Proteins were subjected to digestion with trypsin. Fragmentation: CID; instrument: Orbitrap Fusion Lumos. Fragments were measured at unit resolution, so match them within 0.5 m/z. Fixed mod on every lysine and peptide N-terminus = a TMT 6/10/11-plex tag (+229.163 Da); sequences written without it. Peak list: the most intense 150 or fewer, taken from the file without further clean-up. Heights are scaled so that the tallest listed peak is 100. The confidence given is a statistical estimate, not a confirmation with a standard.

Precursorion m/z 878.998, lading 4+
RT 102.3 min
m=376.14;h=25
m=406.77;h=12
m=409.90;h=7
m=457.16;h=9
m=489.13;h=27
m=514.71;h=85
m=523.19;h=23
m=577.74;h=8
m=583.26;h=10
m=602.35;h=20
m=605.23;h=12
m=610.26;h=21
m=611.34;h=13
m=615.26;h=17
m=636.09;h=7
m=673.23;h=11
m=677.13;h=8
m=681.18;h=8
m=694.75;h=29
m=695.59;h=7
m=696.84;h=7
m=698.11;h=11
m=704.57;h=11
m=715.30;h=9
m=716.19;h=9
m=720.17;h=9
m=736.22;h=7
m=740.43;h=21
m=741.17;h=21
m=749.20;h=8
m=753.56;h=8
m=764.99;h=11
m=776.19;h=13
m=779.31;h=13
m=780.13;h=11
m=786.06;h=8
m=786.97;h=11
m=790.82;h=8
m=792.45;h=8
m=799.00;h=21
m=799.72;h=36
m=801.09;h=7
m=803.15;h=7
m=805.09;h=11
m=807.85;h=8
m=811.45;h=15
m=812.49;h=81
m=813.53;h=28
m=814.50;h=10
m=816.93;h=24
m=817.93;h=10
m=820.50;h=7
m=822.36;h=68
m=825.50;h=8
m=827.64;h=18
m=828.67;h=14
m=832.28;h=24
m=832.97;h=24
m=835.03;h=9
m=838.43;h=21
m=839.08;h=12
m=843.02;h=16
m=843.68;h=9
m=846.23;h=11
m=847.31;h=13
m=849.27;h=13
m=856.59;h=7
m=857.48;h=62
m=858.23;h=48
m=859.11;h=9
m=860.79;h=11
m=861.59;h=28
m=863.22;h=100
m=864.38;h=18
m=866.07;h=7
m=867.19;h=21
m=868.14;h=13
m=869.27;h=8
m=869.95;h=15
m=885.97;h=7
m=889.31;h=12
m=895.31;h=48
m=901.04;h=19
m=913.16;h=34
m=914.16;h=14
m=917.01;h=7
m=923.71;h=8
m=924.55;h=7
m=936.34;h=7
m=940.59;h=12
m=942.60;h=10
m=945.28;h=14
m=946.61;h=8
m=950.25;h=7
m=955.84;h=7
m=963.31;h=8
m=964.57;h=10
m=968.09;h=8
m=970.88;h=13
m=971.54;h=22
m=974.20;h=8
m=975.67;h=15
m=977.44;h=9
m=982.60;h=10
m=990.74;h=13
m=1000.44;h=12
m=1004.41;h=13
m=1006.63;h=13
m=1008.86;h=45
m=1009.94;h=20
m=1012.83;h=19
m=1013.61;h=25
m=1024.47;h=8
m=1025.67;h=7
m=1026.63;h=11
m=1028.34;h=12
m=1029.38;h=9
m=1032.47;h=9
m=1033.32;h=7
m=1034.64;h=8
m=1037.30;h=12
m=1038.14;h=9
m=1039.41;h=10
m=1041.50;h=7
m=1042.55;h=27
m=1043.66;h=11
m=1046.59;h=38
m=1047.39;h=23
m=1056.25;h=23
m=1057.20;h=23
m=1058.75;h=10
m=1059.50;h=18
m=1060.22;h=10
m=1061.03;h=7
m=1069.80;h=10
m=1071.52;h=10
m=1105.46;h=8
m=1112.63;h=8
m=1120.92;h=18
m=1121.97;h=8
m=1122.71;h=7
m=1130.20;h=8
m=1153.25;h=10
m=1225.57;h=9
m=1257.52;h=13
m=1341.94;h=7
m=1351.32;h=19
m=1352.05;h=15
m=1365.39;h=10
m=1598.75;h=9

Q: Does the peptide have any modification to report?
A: Nope.

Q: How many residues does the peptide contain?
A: Residue count: 27.

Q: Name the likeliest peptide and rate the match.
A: RPWEDDPPNVHIIGNLPFSVSTPLIIK, probability 99%

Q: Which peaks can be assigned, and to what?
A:
ion	m/z
y1	376.14
b5^2 or y6^2	457.16
y2	489.13
b6^2	514.71
y3	602.35
y4	715.30
b11^2	786.97
y5	812.49
y5 13C	813.53
b5 or y6	913.16
y16^2	970.88
y7	1000.44
b25^3	1008.86
b6	1028.34
b6 13C	1029.38
y17^2	1039.41
b26^3	1046.59
b22^2	1351.32

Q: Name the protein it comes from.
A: Dimethyladenosine transferase 1, mitochondrial (TFB1M, Q8WVM0), residues 127 to 153.

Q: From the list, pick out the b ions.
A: b6, b11, b22, b25 and b26.

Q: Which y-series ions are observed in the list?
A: y1, y2, y3, y4, y5, y7, y16 and y17.

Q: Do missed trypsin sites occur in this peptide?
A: Zero.